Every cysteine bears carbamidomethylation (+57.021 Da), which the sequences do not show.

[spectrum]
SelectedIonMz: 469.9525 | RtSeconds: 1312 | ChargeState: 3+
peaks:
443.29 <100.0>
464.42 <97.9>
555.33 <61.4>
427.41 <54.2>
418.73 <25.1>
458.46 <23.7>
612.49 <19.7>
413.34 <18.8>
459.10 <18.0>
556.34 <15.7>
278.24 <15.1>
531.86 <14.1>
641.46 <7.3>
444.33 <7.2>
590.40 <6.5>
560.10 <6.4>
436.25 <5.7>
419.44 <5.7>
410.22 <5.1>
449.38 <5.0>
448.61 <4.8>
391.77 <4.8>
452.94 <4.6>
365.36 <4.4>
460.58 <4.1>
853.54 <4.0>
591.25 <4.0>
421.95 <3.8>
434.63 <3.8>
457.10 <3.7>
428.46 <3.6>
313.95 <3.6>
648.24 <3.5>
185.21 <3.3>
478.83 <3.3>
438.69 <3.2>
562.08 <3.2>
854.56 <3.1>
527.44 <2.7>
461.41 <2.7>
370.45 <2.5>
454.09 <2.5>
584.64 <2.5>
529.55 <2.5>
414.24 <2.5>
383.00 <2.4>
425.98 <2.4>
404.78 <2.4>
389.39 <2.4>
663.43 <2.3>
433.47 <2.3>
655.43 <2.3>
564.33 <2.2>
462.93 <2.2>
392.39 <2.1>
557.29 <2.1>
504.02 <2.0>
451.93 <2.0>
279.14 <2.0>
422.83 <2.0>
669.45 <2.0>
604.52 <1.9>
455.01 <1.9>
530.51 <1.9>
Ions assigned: 458.46 [y4], 555.33 [y5 +P], 612.49 [y12(2+)], 185.21 [b2 +LA], 853.54 [b9], 427.41 [b9(2+)], 556.34 [y5 13C]
Potential peptides:
1) LAGKIANNAPIAVR (prob. 99%)
Molecular formula: C62H110N20O17
Error: -0.1 ppm
Bond coverage: 3 of 13
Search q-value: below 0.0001
Neutral mass: 1406.836 Da
Order not fixed by the main ion series: L1-A2, G3-A9, I11-R14

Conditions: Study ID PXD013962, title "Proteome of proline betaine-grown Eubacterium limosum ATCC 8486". Source organism: Eubacterium limosum. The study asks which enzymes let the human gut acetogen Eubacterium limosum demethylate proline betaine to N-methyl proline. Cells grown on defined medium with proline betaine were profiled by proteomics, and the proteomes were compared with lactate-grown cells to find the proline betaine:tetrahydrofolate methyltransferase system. Sample conditions: strain: ATCC 8486; material: cells; medium: defined medium with 50 mM proline betaine; treatment: growth substrate proline betaine. Enzyme used for proteolysis: trypsin. Acquisition instrument: Orbitrap Fusion. The fragment scans are low resolution (about ±0.5 m/z).